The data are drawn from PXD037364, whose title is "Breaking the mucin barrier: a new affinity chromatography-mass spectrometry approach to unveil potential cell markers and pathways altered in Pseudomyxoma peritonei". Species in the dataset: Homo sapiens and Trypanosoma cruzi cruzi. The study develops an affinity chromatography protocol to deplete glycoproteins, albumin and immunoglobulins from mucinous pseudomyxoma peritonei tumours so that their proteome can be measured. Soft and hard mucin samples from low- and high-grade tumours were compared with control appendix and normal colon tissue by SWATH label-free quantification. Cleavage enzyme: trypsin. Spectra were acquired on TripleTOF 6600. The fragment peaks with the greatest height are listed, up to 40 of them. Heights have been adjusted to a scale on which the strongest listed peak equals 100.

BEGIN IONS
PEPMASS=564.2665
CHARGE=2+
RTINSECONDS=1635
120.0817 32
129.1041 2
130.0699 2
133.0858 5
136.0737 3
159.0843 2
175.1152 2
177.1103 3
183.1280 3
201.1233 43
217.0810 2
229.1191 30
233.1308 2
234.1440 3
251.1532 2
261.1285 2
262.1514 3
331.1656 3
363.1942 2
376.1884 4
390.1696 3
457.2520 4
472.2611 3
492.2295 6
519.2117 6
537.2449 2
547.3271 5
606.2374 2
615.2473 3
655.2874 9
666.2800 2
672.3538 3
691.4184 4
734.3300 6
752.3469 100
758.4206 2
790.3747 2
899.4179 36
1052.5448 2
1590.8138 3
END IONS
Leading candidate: DLFPYEESK
Match probability: 0.99
Other candidates: nothing close
Modifications: none
Elemental formula: C52H74N10O18
Monoisotopic mass: 1126.5183 Da
Error: +0.2 ppm
Intensity explained: 82%
Bonds covered: 6 of 8
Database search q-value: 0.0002
From protein: Hepatoma-derived growth factor (HDGF, P51858)
Organism: Homo sapiens
Order not shown by the fragments: D1-L2, S8-K9
Ion assignments: y6 at 752.3469; a2 at 201.1233; y7 at 899.4179; immonium F at 120.0817; b2 at 229.1191; y5 at 655.2874; y6-H2O at 734.3300; internal PYEE at 519.2117; y4 at 492.2295; b3 at 376.1884; internal PYE at 390.1696; y2 at 234.1440; immonium Y at 136.0737; internal PYEES at 606.2374; y3 at 363.1942; internal ES at 217.0810; y1-H2O at 129.1041